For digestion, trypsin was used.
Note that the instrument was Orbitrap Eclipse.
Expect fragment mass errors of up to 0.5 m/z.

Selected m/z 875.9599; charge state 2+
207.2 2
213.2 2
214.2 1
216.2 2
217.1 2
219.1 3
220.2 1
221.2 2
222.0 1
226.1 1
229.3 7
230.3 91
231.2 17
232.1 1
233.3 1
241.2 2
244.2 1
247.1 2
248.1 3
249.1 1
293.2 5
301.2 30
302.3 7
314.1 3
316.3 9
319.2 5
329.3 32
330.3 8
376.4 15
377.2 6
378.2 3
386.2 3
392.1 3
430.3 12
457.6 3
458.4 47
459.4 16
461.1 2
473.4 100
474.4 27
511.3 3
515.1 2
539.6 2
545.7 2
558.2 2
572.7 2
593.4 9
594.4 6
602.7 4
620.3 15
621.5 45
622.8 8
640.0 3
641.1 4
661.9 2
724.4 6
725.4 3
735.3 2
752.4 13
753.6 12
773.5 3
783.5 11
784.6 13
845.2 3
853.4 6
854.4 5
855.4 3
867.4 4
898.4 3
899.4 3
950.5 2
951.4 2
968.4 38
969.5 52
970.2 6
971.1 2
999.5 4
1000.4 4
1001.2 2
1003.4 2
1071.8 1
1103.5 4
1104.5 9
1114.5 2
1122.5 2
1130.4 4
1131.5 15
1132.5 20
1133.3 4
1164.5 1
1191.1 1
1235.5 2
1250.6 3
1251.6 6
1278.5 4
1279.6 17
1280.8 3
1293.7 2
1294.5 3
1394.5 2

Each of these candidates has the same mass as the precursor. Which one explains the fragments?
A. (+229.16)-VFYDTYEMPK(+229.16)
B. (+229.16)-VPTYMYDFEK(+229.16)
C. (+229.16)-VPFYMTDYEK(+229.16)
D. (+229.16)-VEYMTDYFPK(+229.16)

Answer D: (+229.16)-VEYMTDYFPK(+229.16).

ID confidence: almost certain, 99%
Assigned peaks: {"y1": 376.4, "y2": 473.4, "y3": 620.3, "y4": 783.5, "y5": 898.4, "y6": 999.5, "b1": 329.3, "b2": 458.4, "b3": 621.5, "b4": 752.4, "b5": 853.4, "b6": 968.4, "b7": 1131.5, "b6-H2O": 950.5, "a1": 301.2, "a2": 430.3, "a3": 593.4, "a4": 724.4, "b2 13C": 459.4, "y2 13C": 474.4}